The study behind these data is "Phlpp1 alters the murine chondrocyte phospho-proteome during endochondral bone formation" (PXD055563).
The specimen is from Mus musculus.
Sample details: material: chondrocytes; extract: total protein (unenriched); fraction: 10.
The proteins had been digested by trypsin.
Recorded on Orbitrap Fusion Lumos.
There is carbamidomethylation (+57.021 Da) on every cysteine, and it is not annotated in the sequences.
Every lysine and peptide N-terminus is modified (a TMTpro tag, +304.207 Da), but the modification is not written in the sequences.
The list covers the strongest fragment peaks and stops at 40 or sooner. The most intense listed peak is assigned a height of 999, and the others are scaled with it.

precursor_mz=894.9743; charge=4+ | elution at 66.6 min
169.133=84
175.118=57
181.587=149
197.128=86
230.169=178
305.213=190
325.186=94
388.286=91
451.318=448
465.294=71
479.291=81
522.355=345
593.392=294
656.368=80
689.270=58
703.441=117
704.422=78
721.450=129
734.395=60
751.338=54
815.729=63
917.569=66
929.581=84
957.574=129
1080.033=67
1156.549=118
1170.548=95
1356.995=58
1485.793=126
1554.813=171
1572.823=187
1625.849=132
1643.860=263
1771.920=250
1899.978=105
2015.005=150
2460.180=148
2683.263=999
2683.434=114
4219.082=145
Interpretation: ARPSQLPEQSSSAQQN[Deamidated]GSVSDISPVQAAK
Certainty: very likely
Competing matches: none in contention
Modified residues: deamidation on N16 | Chemical formula: C138[13C]14H252N40[15N]4O54 | Calculated mass: 3575.8677 Da | Intensity explained: 64% | Cleavages seen: 15 of 28 | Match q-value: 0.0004 | Residues whose order the peaks leave open: A1-L6, P7-Q9, G17-S18, V19-D21, I22-S23, P24-V25
Ion assignments:
169.133	internal PV-CO
197.128	internal PV
305.213	cleaved tag
325.186	internal PVQ
451.318	y1
479.291	b6 2+
522.355	y2
593.392	y3
656.368	b9 2+
703.441	y4-H2O
704.422	y4-NH3
721.450	y4
734.395	b11-H2O 2+
917.569	y6
929.581	a6
957.574	b6
1080.033	b18 2+
1485.793	b11
1554.813	b12-H2O
1572.823	b12
1625.849	b13-H2O
1643.860	b13
1771.920	b14
1899.978	b15
2015.005	b16
2460.180	b21